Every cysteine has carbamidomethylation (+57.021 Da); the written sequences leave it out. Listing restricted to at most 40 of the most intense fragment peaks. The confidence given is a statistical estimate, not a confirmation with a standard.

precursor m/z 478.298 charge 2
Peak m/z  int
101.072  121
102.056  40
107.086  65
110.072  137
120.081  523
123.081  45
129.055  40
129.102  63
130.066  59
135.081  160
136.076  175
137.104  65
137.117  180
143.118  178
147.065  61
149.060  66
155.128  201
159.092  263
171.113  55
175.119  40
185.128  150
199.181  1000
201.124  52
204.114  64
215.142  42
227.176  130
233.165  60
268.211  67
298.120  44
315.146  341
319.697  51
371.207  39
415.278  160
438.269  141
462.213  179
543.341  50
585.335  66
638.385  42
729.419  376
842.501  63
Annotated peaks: y1 155.128, y2 268.211, y3 415.278, y4 543.341, y5 729.419, y6 842.501, b2 227.176, y1-H2O 137.117, a2 199.181, int. WQ 315.146, int. WQF 462.213, immonium Q 101.072, immonium F 120.081, immonium W 159.092
Interpretation: IIWQFIK[+8.0142]
How sure: confident
Not ruled out: none
PTMs: a heavy SILAC label on K7 | Chemical formula: C43[13C]6H74N8[15N]2O9 | Share of listed intensity explained: 65%

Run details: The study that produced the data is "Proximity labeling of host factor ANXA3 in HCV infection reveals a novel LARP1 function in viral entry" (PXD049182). The study looks for host proteins near annexin A3 (ANXA3) in hepatitis C virus-infected hepatoma cells, using BioID2 proximity labeling with SILAC quantification. ANXA3-BioID2 or BioID2-only cells, HCV-infected or uninfected, were biotin-labeled. Experimental condition: organism: Homo sapiens; hepatitis C virus; strain: Huh7.5; material: cell lysate streptavidin pull-down; extract: biotinylated proteins, streptavidin enrichment, in-gel trypsin digest. Digestion: trypsin. Peptides were fragmented with HCD and the spectra were recorded on Q Exactive.